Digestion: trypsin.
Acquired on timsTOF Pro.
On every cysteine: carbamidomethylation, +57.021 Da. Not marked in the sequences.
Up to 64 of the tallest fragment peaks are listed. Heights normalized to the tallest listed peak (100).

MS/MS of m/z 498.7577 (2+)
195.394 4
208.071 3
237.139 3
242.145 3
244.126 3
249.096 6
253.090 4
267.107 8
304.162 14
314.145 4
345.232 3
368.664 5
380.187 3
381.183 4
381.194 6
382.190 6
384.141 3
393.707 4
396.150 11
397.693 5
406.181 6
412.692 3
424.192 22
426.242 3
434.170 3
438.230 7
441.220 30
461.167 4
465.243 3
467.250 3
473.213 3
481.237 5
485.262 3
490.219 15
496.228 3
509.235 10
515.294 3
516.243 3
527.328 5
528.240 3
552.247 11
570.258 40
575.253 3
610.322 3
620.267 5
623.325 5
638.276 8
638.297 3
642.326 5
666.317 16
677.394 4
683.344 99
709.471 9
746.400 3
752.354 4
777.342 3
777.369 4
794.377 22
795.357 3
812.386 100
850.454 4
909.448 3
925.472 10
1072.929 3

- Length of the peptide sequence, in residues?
  Residue count: 8.

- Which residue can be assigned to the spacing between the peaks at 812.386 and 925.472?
  The interval measures 113.086 and matches leucine or isoleucine (L/I), residue mass 113.084.

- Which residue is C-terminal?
  R = arginine.

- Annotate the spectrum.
  304.16: y(2) +ER | 441.22: y(3) +H | 570.26: y(4) +E | 683.34: y(5) +L | 812.39: y(6) +E | 925.47: y(7) +L | 424.19: y(3)-NH3 | 552.25: y(4)-H2O | 666.32: y(5)-NH3 | 794.38: y(6)-H2O | 795.36: y(6)-NH3 | 397.69: y(6)-H2O 2+ | 249.10: int. EH-H2O | 267.11: int. EH | 396.15: int. EHE | 485.26: int. LELE | 509.24: int. ELEH

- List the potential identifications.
  1. ALELEHER (confident, 99%)

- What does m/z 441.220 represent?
  The peak at m/z 441.220 is y(3): the last 3 residues (HER), charge 1+.

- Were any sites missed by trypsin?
  No, none.

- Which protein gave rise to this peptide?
  Moesin a (LOC110537292, A0A8C7WKM4, Oncorhynchus mykiss), residues 373 to 380; it is shared, with other genes numbering 3.